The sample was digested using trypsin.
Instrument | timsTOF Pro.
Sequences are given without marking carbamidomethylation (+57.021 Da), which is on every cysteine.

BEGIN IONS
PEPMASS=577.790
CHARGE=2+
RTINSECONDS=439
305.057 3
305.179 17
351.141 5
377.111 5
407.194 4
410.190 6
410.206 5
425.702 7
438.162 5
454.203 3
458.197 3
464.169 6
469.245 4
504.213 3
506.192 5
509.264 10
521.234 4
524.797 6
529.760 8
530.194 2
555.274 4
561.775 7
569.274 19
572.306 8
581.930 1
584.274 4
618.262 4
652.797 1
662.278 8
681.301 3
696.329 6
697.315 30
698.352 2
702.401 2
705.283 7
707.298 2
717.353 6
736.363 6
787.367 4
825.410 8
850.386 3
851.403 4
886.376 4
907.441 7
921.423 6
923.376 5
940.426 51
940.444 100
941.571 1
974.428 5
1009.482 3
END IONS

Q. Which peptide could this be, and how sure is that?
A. {"TIDKNYDASK": "99%"}

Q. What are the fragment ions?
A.
- 305.179: y3
- 697.315: y6
- 825.410: y7
- 940.444: y8
- 572.306: b5
- 850.386: b7
- 425.702: b7 2+
- 921.423: b8
- 555.274: b5-NH3
- 717.353: b6-H2O
- 569.274: parent-NH3 2+
- 521.234: int DKNY

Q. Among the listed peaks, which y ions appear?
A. y3, y6, y7 and y8.

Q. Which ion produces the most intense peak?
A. The peak at m/z 940.444 is assigned to y8, which represents the last 8 residues (DKNYDASK), charge 1+.

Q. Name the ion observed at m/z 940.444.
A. The ion observed at m/z 940.444 is y8. It represents the last 8 residues (DKNYDASK), charge 1+.